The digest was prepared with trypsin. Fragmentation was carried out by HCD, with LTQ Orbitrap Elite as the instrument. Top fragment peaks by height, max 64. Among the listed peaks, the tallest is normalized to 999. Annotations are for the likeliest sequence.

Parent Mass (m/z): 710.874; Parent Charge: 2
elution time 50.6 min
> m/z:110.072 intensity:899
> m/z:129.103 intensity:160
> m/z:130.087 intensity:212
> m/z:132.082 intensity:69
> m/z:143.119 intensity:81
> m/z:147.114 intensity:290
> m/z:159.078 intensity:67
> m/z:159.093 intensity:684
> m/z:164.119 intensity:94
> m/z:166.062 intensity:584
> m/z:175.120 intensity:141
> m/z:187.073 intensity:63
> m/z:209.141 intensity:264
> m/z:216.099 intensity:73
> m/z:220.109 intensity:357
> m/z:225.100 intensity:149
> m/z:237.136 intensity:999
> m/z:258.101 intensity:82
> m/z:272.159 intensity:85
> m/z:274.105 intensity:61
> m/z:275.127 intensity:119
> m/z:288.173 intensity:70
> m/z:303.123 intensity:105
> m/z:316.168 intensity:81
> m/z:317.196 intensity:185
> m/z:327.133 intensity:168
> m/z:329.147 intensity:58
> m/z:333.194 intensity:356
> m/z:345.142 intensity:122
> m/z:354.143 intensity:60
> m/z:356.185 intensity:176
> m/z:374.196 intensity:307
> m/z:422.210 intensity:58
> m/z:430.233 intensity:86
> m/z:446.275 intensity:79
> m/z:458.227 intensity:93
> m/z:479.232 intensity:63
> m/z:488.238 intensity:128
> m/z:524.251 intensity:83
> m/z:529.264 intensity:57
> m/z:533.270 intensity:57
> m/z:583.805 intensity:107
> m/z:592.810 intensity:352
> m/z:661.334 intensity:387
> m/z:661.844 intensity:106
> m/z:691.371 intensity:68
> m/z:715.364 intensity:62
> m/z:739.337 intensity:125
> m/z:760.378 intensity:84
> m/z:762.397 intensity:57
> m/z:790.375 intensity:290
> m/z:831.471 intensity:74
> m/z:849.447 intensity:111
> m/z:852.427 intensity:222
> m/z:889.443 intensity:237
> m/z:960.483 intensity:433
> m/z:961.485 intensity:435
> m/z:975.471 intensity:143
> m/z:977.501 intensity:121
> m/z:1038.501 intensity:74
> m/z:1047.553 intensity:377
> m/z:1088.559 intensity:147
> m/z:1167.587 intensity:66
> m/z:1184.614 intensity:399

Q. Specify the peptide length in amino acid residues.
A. Its length is 12 residues.

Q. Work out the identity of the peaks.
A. 147.11 -> y_1, 333.19 -> y_2, 446.28 -> y_3, 831.47 -> y_7, 1047.55 -> y_9, 1184.61 -> y_10, 592.81 -> y_10^2, 661.33 -> y_11^2, 237.14 -> b_2, 374.20 -> b_3, 760.38 -> b_7, 975.47 -> b_9, 488.24 -> b_9^2, 1088.56 -> b_10, 129.10 -> y_1-H2O, 130.09 -> y_1-NH3, 316.17 -> y_2-NH3, 1167.59 -> y_10-NH3, 583.81 -> y_10-H2O^2, 356.19 -> b_3-H2O, 422.21 -> b_8-H2O^2, 479.23 -> b_9-H2O^2, 209.14 -> a_2, 159.08 -> int(EG-CO), 187.07 -> int(EG), 216.10 -> int(TN), 225.10 -> int(HS), 274.11 -> int(SEG), 275.13 -> int(HH), 354.14 -> int(HSE), 110.07 -> immonium H, 159.09 -> immonium W

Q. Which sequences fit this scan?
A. VHHSEGITNLWK [0.99]

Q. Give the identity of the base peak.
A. m/z 237.136 corresponds to b_2, i.e. the first 2 residues (VH), charge 1+.

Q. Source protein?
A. Cytochrome c oxidase subunit (COX13, Q5ALV9), residues 47 to 58.

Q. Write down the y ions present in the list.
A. y1, y2, y3, y7, y9, y10 and y11.

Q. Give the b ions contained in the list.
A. b2, b3, b7, b9 and b10.